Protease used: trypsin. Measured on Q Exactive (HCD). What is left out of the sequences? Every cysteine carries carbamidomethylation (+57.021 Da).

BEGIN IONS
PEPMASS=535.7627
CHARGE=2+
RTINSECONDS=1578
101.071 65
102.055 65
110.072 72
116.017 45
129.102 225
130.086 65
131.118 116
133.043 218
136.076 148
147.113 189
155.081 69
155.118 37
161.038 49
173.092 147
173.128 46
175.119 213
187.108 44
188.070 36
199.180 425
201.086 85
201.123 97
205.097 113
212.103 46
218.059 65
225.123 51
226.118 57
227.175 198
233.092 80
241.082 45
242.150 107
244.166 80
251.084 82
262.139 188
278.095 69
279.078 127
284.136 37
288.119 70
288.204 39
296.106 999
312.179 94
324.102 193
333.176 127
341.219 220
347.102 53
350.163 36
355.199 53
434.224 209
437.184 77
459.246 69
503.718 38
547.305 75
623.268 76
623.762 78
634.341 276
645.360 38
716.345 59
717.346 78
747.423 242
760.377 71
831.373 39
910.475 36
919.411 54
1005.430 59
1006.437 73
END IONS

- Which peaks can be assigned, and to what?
  129.102: y1-18, 130.086: y1-17, 133.043: a1, 136.076: imm. Y, 147.113: y1, 155.081: int TA-18, 173.092: int TA, 173.128: int LS-28, 201.123: int LS, 262.139: y2, 288.119: int TAD, 296.106: a2, 324.102: b2, 333.176: y3, 434.224: y4, 437.184: b3, 547.305: y5, 634.341: y6, 747.423: y7

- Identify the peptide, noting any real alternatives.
  CYLSITADK, almost certain, 99%
Probable second peptide in the scan: ILLQESSDQEFHR (3+), giving 175.119: y1, 227.175: b2, 312.179: y2, 459.246: y3, 716.345: y5, 831.373: y6, 1005.430: y8